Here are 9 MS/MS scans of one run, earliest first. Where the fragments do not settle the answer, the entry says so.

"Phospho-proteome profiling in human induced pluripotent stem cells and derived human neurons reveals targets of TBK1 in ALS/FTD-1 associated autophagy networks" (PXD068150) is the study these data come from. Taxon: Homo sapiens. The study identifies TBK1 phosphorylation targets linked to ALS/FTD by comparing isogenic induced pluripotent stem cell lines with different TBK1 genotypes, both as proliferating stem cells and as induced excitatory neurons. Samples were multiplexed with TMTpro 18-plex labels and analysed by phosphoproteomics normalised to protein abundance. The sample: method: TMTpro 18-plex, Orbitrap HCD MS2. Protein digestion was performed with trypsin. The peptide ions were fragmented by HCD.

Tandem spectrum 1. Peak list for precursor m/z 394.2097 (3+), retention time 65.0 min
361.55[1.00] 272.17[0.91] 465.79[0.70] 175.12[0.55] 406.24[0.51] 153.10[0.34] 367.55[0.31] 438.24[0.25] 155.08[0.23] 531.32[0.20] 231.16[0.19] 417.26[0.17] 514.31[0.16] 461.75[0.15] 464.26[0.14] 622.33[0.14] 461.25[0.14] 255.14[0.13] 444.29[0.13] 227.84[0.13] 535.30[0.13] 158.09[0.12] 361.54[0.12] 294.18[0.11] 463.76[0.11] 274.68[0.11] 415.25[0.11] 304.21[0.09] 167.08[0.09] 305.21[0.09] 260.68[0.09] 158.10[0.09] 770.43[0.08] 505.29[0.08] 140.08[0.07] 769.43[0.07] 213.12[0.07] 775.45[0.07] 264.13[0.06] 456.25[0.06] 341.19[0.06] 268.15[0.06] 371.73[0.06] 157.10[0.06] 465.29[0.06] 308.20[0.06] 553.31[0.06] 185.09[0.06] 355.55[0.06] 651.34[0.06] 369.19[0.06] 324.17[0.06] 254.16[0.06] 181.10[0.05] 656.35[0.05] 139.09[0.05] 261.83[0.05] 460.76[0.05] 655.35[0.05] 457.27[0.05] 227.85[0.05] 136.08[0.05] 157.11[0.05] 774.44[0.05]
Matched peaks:
m/z 175.12: y1 +R
m/z 272.17: y2 +P
m/z 231.16: b1^2+ +(+304.21)-R
m/z 274.68: b2^2+ +S
m/z 371.73: b4^2+ +PP
m/z 157.11: y1-18
m/z 158.09: y1-17
m/z 254.16: y2-18
m/z 255.14: y2-17
m/z 341.19: y3-98
m/z 438.24: y4-98
m/z 535.30: y5-98
m/z 268.15: y5-98^2+
m/z 622.33: y6-98
m/z 531.32: b2-17
m/z 406.24: b5-98^2+
m/z 361.55: prec-98^3+
m/z 157.10: int(SP-28)
m/z 167.08: int(SP-18)
m/z 185.09: int(SP)
m/z 305.21: cleaved tag
Proposed peptide: (+304.21)-RSPPS(+79.97)PR
ID confidence: 99%
Alternatives: none in contention

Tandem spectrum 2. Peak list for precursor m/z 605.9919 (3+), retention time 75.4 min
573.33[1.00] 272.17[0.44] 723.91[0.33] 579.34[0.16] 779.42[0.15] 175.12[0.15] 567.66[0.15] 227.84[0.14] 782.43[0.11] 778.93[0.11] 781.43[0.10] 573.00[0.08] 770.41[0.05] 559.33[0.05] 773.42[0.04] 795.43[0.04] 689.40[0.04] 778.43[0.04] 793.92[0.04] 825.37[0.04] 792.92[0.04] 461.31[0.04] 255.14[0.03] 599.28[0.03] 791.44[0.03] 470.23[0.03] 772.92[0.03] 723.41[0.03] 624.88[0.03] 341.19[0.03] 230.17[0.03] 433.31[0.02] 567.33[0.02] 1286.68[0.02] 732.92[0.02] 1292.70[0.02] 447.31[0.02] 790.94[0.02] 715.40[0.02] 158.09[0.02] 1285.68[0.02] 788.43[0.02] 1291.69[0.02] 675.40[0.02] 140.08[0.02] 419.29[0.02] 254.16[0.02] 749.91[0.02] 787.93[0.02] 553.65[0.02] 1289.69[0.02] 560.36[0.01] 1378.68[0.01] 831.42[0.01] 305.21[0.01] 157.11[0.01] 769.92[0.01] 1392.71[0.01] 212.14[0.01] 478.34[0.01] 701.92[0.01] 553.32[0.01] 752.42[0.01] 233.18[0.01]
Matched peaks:
m/z 175.12: y1 +R
m/z 272.17: y2 +P
m/z 461.31: b1 +(+304.21)-R
m/z 447.31: b2^2+ +K(+304.21)
m/z 560.36: b4^2+ +PE
m/z 624.88: b5^2+ +E
m/z 689.40: b6^2+ +E
m/z 157.11: y1-18
m/z 158.09: y1-17
m/z 254.16: y2-18
m/z 255.14: y2-17
m/z 341.19: y3-98
m/z 470.23: y4-98
m/z 599.28: y5-98
m/z 825.37: y7-98
m/z 723.91: b7-98^2+
m/z 573.33: prec-98^3+
m/z 305.21: cleaved tag
Proposed peptide: (+304.21)-RK(+304.21)PEEES(+79.97)PR
ID confidence: 99%
Alternatives: none in contention

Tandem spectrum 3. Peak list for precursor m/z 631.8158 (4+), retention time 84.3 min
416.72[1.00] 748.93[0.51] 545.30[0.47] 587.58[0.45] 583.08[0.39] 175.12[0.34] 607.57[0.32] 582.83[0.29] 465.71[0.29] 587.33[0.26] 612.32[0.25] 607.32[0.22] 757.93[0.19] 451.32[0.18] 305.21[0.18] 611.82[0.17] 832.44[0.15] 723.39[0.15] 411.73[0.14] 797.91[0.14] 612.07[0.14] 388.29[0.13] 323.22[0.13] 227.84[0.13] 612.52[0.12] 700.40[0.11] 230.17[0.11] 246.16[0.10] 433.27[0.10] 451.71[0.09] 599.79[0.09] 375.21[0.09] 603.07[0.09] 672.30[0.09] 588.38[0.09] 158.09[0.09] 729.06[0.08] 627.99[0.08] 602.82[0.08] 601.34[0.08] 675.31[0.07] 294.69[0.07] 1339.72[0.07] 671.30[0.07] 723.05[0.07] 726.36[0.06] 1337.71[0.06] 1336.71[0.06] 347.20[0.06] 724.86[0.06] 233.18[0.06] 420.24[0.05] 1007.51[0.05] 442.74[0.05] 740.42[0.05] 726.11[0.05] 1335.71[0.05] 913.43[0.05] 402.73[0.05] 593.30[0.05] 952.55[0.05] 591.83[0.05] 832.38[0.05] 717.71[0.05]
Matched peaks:
m/z 175.12: y1 +R
m/z 246.16: y2 +A
m/z 347.20: y3 +T
m/z 545.30: y5 +PT
m/z 797.91: y11^2+
m/z 433.27: b1 +(+304.21)-Q
m/z 593.30: b2 +C(+57.02)
m/z 375.21: b3^2+ +R
m/z 465.71: b4^2+ +T(+79.97)
m/z 158.09: y1-17
m/z 700.40: y10-98^2+
m/z 748.93: y11-98^2+
m/z 832.44: b4-98
m/z 416.72: b4-98^2+
m/z 607.32: prec-98^4+
m/z 305.21: cleaved tag
m/z 607.57: prec-98^4+ isotope
Proposed peptide: (+304.21)-QC(+57.02)RT(+79.97)PPQQK(+304.21)S(+79.97)PTTAR
ID confidence: 99%
Alternatives: none in contention

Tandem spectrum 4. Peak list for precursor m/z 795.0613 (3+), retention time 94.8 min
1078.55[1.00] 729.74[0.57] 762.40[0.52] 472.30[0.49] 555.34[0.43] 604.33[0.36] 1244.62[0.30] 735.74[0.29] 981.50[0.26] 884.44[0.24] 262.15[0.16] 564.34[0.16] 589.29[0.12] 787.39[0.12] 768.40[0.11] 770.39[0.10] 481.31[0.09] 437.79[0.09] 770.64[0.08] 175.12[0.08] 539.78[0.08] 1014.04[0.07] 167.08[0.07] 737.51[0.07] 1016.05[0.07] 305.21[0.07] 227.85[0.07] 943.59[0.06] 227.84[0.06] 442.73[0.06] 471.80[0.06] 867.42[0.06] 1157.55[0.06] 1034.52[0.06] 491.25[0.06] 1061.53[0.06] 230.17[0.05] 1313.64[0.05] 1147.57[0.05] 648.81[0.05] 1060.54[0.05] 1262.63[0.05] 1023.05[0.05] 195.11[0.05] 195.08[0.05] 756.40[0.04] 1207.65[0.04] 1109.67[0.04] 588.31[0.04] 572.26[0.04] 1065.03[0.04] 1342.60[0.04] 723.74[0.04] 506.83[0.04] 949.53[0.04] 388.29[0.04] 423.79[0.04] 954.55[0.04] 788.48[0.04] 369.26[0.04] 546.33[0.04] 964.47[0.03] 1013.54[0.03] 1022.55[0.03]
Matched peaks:
m/z 175.12: y1 +R
m/z 262.15: y2 +S
m/z 589.29: y5 +PTE
m/z 787.39: y7 +PT
m/z 884.44: y8 +P
m/z 442.73: y8^2+
m/z 981.50: y9 +P
m/z 491.25: y9^2+
m/z 1078.55: y10 +P
m/z 539.78: y10^2+
m/z 1342.60: y12 +PS(+79.97)
m/z 737.51: b1 +(+304.21)-K(+304.21)
m/z 369.26: b1^2+
m/z 437.79: b2^2+ +H
m/z 572.26: y5-17
m/z 867.42: y8-17
m/z 964.47: y9-17
m/z 1060.54: y10-18
m/z 1147.57: y11-98
m/z 1244.62: y12-98
m/z 943.59: b3-98
m/z 472.30: b3-98^2+
m/z 1207.65: b5-98
m/z 604.33: b5-98^2+
m/z 762.40: prec-98^3+
m/z 195.11: int(PP)
m/z 305.21: cleaved tag
Proposed peptide: (+304.21)-K(+304.21)HS(+79.97)PS(+79.97)PPPPTPTESR
ID confidence: 99%
Alternatives: none in contention

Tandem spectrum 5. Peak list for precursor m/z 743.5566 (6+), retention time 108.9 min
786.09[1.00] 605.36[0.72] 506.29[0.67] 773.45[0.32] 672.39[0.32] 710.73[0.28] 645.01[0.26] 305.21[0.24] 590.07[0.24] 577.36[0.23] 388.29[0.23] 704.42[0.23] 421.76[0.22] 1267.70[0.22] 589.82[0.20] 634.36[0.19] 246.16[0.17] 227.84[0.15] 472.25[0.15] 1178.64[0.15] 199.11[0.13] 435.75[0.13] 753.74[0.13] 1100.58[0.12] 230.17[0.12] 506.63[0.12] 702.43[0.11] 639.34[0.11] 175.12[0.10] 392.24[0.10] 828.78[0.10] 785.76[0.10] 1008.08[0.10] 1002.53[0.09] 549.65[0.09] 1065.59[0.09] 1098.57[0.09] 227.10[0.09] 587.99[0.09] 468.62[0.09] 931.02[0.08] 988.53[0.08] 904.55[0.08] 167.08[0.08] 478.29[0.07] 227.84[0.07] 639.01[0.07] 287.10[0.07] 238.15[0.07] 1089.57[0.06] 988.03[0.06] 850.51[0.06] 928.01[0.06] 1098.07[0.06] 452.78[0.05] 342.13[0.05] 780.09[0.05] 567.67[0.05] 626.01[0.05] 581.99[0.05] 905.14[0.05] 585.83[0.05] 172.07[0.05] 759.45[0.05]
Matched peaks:
m/z 175.12: y1 +R
m/z 246.16: y2 +A
m/z 472.25: y4 +PE
m/z 904.55: y5 +K(+304.21)
m/z 452.78: y5^2+
m/z 585.83: y7^2+ +HE
m/z 1267.70: y8 +P
m/z 634.36: y8^2+
m/z 850.51: y9^2+ +K(+304.21)
m/z 1008.08: y12^2+ +SVE
m/z 672.39: y12^3+
m/z 785.76: y15^3+ +PEN
m/z 392.24: b1 +(+304.21)-S
m/z 506.29: b2 +N
m/z 605.36: b3 +V
m/z 704.42: b4 +V
m/z 773.45: b5-98
m/z 702.43: b8-98^2+
m/z 759.45: b9-98^2+
m/z 1002.53: b14-98^2+
m/z 478.29: a2
m/z 577.36: a3
m/z 172.07: int(NG)
m/z 199.11: int(PT)
m/z 227.10: int(PE)
m/z 287.10: int(DNG)
m/z 305.21: cleaved tag
Proposed peptide: (+304.21)-SNVVS(+79.97)PTK(+304.21)NEDNGAPENSVEK(+304.21)PHEK(+304.21)PEAR
ID confidence: 98%
Alternatives: none in contention

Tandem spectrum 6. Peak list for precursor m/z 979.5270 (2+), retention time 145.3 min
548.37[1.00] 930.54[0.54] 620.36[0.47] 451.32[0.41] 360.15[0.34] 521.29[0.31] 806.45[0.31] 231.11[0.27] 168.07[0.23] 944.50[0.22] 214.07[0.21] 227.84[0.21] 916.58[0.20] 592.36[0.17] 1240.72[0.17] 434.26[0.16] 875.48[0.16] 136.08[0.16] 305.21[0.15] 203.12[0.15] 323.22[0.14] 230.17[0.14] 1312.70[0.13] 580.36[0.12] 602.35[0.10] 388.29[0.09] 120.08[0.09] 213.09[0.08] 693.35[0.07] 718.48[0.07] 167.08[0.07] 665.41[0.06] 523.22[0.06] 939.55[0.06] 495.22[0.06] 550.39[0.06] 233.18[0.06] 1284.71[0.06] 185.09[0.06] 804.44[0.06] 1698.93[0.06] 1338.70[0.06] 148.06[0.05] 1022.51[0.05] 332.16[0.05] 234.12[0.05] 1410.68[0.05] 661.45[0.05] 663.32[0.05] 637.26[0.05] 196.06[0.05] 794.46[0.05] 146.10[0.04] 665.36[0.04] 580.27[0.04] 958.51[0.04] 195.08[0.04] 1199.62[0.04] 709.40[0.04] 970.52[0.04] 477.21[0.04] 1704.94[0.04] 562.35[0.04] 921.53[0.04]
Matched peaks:
m/z 451.32: y1 +K(+304.21)
m/z 548.37: y2 +P
m/z 661.45: y3 +I
m/z 718.48: y4 +G
m/z 916.58: y6 +PT
m/z 1338.70: y10
m/z 434.26: b1 +(+304.21)-E
m/z 521.29: b2 +S
m/z 620.36: b3 +V
m/z 804.44: b5 +PS
m/z 875.48: b6 +A
m/z 1410.68: b11
m/z 1240.72: y10-98
m/z 602.35: b3-18
m/z 944.50: b7-98
m/z 1199.62: b10-98
m/z 1312.70: b11-98
m/z 592.36: a3
m/z 930.54: prec-98^2+
m/z 970.52: prec-18^2+
m/z 167.08: int(PS-18)
m/z 185.09: int(PS)
m/z 305.21: cleaved tag
Proposed peptide: (+304.21)-ESVPSAS(+79.97)PTGIPK(+304.21)
ID confidence: 99%
Alternatives: none in contention

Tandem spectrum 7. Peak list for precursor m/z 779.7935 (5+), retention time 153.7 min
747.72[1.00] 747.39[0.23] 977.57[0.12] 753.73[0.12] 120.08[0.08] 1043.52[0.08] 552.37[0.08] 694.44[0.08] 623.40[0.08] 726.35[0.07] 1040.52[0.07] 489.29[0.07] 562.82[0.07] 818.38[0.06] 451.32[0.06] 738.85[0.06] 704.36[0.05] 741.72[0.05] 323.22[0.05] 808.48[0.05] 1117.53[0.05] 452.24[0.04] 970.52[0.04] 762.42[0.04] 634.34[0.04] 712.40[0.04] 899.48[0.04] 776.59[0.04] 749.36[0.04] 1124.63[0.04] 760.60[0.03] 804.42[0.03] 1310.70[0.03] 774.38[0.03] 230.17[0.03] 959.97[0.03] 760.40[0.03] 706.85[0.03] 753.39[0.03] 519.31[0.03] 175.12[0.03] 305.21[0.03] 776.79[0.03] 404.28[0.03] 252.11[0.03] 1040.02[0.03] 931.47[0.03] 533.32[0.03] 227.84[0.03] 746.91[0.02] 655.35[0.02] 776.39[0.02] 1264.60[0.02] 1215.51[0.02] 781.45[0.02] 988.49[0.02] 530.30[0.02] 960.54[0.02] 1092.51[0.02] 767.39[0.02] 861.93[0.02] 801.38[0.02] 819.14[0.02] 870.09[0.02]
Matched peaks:
m/z 451.32: y1 +K(+304.21)
m/z 552.37: y2 +T
m/z 623.40: y3 +A
m/z 694.44: y4 +A
m/z 808.48: y5 +N
m/z 530.30: y7^2+ +NH
m/z 533.32: b2 +(+304.21)-LD
m/z 870.09: b16^3+
m/z 738.85: b10-98^2+
m/z 776.39: prec-17^5+
m/z 120.08: F immonium
m/z 305.21: cleaved tag
m/z 776.59: prec-17^5+ isotope
m/z 776.79: prec-17^5+ 2nd isotope
Proposed peptide: (+304.21)-LDESM(+15.99)ERPES(+79.97)PK(+304.21)EFLDLDNHNAATK(+304.21)
ID confidence: 75%
Alternatives: (+304.21)-LDES(+79.97)M(+15.99)ERPESPK(+304.21)EFLDLDNHNAATK(+304.21), probability 15%
Same sequence; the site is what is uncertain.

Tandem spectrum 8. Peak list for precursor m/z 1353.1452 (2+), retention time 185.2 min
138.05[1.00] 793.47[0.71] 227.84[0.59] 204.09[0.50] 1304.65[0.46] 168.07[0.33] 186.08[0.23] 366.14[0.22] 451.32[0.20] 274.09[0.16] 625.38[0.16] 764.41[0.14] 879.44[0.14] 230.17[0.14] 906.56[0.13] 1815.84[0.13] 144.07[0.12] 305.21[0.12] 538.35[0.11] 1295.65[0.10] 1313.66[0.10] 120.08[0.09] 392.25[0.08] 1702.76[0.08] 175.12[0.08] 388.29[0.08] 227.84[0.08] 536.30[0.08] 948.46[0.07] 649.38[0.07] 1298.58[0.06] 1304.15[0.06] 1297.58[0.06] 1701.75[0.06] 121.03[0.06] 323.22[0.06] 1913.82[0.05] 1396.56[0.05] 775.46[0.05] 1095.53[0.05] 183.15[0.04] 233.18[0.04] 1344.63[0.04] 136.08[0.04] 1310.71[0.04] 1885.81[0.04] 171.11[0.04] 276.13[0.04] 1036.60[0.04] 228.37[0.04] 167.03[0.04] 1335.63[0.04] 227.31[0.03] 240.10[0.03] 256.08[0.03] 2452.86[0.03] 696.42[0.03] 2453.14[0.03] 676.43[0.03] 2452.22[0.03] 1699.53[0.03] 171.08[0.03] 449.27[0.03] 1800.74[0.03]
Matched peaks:
m/z 451.32: y1 +K(+304.21)
m/z 538.35: y2 +S
m/z 625.38: y3 +S
m/z 696.42: y4 +A
m/z 793.47: y5 +P
m/z 906.56: y6 +L
m/z 1310.71: y9 +FQE
m/z 392.25: b1 +(+304.21)-S
m/z 449.27: b2 +G
m/z 536.30: b3 +S
m/z 649.38: b4 +L
m/z 764.41: b5 +D
m/z 879.44: b6 +D
m/z 775.46: y5-18
m/z 948.46: b7-98
m/z 1095.53: b8-98
m/z 1297.58: b10-98
m/z 1701.75: b13-98
m/z 1304.15: prec-98^2+
m/z 1344.63: prec-17^2+
m/z 120.08: F immonium
m/z 305.21: cleaved tag
m/z 1298.58: b10-98 isotope
m/z 1702.76: b13-98 isotope
Proposed peptide: (+304.21)-SGSLDDS(+79.97)FSDFQELPASSK(+304.21)
ID confidence: 75%
Alternatives: (+304.21)-SGSLDDSFS(+79.97)DFQELPASSK(+304.21), probability 25%
Same sequence; the site is what is uncertain.

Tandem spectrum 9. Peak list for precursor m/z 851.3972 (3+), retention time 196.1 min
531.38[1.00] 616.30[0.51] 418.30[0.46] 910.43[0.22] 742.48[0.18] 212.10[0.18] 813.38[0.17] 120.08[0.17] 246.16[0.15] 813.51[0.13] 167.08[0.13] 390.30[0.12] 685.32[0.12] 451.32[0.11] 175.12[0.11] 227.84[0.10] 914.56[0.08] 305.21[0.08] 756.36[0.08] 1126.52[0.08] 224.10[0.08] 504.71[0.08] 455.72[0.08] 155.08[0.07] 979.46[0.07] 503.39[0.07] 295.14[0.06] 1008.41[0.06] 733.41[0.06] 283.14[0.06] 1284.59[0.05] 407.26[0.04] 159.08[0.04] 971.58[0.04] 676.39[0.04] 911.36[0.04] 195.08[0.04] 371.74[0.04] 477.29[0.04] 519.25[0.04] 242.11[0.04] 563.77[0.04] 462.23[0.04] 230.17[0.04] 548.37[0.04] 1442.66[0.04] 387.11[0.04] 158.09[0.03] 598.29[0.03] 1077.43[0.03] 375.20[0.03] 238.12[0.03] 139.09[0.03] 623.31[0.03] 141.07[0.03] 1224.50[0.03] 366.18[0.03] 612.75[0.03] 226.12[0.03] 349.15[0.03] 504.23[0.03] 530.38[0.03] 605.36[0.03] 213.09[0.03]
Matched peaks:
m/z 175.12: y1 +R
m/z 246.16: y2 +A
m/z 375.20: y3 +E
m/z 462.23: y4 +S
m/z 519.25: y5 +G
m/z 616.30: y6 +P
m/z 911.36: y9 +GAS(+79.97)
m/z 1008.41: y10 +P
m/z 504.71: y10^2+
m/z 418.30: b1 +(+304.21)-L
m/z 531.38: b2 +I
m/z 742.48: b4 +PN
m/z 813.51: b5 +A
m/z 914.56: b6 +T
m/z 971.58: b7 +G
m/z 158.09: y1-17
m/z 598.29: y6-18
m/z 685.32: y7-98
m/z 756.36: y8-98
m/z 813.38: y9-98
m/z 910.43: y10-98
m/z 455.72: y10-98^2+
m/z 1077.43: y11-98
m/z 1224.50: y12-98
m/z 612.75: y12-98^2+
m/z 390.30: a1
m/z 503.39: a2
m/z 141.07: int(TG-18)
m/z 155.08: int(PG)
m/z 159.08: int(TG)
m/z 212.10: int(PN)
m/z 224.10: int(PGS-18)
m/z 226.12: int(PGA)
m/z 242.11: int(PGS)
m/z 283.14: int(PNA)
m/z 120.08: F immonium
m/z 305.21: cleaved tag
Proposed peptide: (+304.21)-LIPNATGTGTFS(+79.97)PGAS(+79.97)PGSEAR
ID confidence: 98%
Alternatives: none in contention